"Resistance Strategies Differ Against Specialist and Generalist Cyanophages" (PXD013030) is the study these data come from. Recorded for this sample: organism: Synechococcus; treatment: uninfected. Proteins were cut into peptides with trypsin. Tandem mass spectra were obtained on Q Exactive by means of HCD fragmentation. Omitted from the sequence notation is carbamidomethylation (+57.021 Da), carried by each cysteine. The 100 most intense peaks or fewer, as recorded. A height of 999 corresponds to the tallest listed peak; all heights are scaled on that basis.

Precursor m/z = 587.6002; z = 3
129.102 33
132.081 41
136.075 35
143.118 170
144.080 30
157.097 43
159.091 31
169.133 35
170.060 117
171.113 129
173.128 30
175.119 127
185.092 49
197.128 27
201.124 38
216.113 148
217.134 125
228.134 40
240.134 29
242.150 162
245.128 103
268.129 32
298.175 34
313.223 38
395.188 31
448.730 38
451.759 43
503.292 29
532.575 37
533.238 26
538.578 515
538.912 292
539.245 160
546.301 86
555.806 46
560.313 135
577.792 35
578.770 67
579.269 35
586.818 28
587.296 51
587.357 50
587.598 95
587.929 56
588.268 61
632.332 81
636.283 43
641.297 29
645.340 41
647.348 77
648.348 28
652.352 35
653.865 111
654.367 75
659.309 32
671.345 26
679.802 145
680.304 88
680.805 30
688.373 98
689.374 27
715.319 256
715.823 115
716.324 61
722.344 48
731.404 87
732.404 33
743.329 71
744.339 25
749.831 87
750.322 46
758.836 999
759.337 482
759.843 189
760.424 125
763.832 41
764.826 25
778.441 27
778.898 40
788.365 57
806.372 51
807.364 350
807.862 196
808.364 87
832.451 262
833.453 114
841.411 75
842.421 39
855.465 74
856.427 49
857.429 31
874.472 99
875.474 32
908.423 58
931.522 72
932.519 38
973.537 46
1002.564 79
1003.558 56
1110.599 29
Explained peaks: 175.12: y1 +R, 503.29: y4 +SIQ, 560.31: y5 +G, 688.37: y6 +Q, 874.47: y8 +SV, 636.28: y11(2+) +D[+21.9819]ME, 679.80: y12(2+) +S, 715.32: y13(2+) +A, 758.84: y14(2+) +S, 807.36: y15(2+) +P, 538.58: y15(3+), 245.13: b2 +FP, 671.35: y6-17, 749.83: y14-18(2+), 750.32: y14-17(2+), 217.13: a2, 587.60: precursor(3+), 538.91: y15(3+) isotope, 539.25: y15(3+) 2nd isotope, 587.93: precursor(3+) isotope, 588.27: precursor(3+) 2nd isotope, 680.30: y12(2+) isotope, 680.81: y12(2+) 2nd isotope, 689.37: y6 isotope, 715.82: y13(2+) isotope, 716.32: y13(2+) 2nd isotope, 759.34: y14(2+) isotope, 759.84: y14(2+) 2nd isotope, 807.86: y15(2+) isotope, 808.36: y15(2+) 2nd isotope, 875.47: y8 isotope
Ranked matches:
1) FPSASDMESVQGSIQR and a sodium ion in place of a proton (+21.982 Da), position not fixed by the fragments: very likely